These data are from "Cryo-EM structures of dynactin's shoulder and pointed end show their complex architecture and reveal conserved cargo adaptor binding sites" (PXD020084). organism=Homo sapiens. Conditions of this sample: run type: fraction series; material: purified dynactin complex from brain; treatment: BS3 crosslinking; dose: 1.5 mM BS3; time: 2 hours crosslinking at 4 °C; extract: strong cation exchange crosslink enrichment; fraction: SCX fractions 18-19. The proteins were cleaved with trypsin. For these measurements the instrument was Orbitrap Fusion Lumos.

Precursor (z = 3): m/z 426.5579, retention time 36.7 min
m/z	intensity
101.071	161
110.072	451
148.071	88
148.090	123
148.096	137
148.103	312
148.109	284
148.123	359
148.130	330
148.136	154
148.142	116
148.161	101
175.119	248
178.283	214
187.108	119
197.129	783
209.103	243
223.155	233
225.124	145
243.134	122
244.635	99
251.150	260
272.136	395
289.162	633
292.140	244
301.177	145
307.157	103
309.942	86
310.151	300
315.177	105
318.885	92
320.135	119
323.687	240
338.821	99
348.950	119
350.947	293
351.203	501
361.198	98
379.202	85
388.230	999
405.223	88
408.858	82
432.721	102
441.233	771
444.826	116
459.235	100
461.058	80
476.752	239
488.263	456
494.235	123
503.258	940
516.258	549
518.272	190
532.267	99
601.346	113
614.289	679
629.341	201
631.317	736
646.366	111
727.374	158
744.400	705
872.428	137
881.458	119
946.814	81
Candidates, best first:
  [Gln->pyro-Glu]-QLTAHLQDVNR (high)
Molecular formula: C54H88N18O18; Error: -0.4 ppm; Matched intensity: 66%; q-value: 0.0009; Protein's organism: Homo sapiens; Precursor neutral mass: 1276.652 Da; Residues the ladder does not order: Q1-L2
Interpreted peaks:
- 388.230: y3
- 503.258: y4
- 197.129: a2
- 441.233: y7 2+
- 631.317: y5
- 744.400: y6
- 614.289: y5-NH3
- 289.162: y2
- 516.258: b5-H2O
- 110.072: immonium H
- 272.136: y2-NH3
- 310.151: TAH internal
- 251.150: HL internal
- 175.119: y1
- 292.140: TAH-H2O internal
- 209.103: AH internal
- 476.752: y8 2+
- 223.155: HL-CO internal
- 629.341: b6-H2O
- 518.272: y9-H2O 2+
- 101.071: immonium Q
- 727.374: y6-NH3
- 225.124: b2
- 872.428: b8-H2O
- 494.235: HLQD internal
- 881.458: y7
- 315.177: b6-H2O 2+
- 307.157: y5-H2O 2+
- 432.721: y7-NH3 2+
- 379.202: b4-H2O